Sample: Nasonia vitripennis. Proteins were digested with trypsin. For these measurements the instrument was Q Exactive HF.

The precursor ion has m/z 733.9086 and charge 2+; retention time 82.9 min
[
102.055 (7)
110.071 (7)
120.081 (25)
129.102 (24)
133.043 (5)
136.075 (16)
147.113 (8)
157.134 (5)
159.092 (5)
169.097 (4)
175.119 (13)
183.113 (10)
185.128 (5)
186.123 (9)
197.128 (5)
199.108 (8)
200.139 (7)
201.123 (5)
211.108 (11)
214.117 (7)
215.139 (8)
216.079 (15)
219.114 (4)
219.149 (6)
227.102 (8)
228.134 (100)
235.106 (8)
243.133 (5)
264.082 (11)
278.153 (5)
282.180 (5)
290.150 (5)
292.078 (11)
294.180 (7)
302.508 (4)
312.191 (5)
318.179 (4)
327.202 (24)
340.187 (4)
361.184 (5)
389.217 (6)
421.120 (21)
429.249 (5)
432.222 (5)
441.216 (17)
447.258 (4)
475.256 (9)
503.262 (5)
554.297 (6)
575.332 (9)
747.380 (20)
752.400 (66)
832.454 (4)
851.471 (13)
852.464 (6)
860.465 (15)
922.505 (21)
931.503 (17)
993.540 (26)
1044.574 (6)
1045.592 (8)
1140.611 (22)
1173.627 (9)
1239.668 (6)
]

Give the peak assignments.
120.08 (F immonium) | 129.10 (y1-H2O) | 136.08 (Y immonium) | 147.11 (y1) | 186.12 (NV-CO internal) | 197.13 (VP internal) | 199.11 (PT internal) | 200.14 (a2) | 211.11 (b2-NH3) | 214.12 (NV internal) | 215.14 (TI internal) | 219.11 (FA internal) | 228.13 (b2) | 278.15 (y2) | 290.15 (FAA internal) | 294.18 (PTI-H2O internal) | 312.19 (PTI internal) | 318.18 (VFA internal) | 327.20 (b3) | 361.18 (NVF internal) | 389.22 (VFAA internal) | 432.22 (NVFA internal) | 441.22 (y3) | 475.26 (PTIY internal) | 554.30 (y4) | 752.40 (y6) | 851.47 (y7) | 922.51 (y8) | 993.54 (y9) | 1140.61 (y10) | 1239.67 (y11)

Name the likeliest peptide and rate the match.
INVFAAVPTIYMK (almost certain)
Probable co-eluting peptide: C[Carbamidomethyl]MELALGDVMGIR (2+, m/z 732.85): 175.12 (y1) | 292.08 (b2) | 421.12 (b3) | 575.33 (y5) | 747.38 (y7) | 860.47 (y8) | 931.50 (y9) | 1173.63 (y11)